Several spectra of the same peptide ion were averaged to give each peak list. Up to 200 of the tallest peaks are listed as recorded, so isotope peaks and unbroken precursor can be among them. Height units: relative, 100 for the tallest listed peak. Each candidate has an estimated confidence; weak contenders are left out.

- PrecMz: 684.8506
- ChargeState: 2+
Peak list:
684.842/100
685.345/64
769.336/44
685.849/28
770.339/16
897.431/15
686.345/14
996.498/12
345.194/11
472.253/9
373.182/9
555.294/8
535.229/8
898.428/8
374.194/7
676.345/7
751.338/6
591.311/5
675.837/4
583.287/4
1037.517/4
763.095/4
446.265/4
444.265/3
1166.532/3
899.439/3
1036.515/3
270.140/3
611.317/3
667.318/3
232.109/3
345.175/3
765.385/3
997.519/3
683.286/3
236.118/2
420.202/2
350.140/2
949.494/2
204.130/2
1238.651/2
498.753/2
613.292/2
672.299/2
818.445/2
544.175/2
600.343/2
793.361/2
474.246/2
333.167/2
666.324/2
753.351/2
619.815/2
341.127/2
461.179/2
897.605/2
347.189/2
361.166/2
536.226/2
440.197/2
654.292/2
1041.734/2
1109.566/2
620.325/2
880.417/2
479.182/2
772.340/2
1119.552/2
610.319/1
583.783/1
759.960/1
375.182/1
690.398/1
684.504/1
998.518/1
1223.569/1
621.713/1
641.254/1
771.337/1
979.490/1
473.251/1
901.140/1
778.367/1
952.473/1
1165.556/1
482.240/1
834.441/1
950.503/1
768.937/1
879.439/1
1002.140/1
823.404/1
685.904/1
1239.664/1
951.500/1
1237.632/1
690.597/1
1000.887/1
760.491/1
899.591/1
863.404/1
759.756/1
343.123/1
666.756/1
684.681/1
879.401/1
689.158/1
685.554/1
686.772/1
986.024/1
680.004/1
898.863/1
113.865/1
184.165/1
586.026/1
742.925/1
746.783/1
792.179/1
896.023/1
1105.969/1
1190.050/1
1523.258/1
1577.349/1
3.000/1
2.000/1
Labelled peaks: 204.130 -> y2 +GK | 333.167 -> y3 +E | 420.202 -> y4 +S | 535.229 -> y5 +D | 672.299 -> y6 +H | 769.336 -> y7 +P | 897.431 -> y8 +K | 996.498 -> y9 +V | 498.753 -> y9++ | 1109.566 -> y10 +I | 555.294 -> y10++ | 1237.632 -> y12 +GA | 373.182 -> b4 | 472.253 -> b5 +V | 600.343 -> b6 +K | 834.441 -> b8 +PH | 949.494 -> b9 +D | 1036.515 -> b10 +S | 1165.556 -> b11 +E | 583.287 -> b11++ | 654.292 -> y6-H2O | 751.338 -> y7-H2O | 879.439 -> y8-H2O | 880.417 -> y8-NH3 | 979.490 -> y9-NH3 | 610.319 -> y12-H2O++ | 232.109 -> a3 | 345.194 -> a4 | 444.265 -> a5 | 675.837 -> parent-H2O++ | 676.345 -> parent-NH3++ | 684.842 -> parent++ | 350.140 -> int. PHD | 473.251 -> b5 isotope | 536.226 -> y5 isotope | 583.783 -> b11++ isotope | 685.345 -> parent++ isotope | 685.849 -> parent++ 2nd isotope | 686.345 -> parent++ 3rd isotope | 770.339 -> y7 isotope | 771.337 -> y7 2nd isotope | 898.428 -> y8 isotope | 899.439 -> y8 2nd isotope | 950.503 -> b9 isotope | 951.500 -> b9 2nd isotope | 1037.517 -> b10 isotope
Suggested sequence: MGAIVKPHDSEGK [99%]
PTMs: none
Elemental formula: C58H97N17O19S
Calculated monoisotopic mass: 1367.6867 Da
Bond coverage: 10 of 12
Stretches of unproven order: G2-A3, G12-K13

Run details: Species of origin: Zea mays. Which fragmentation method? CID.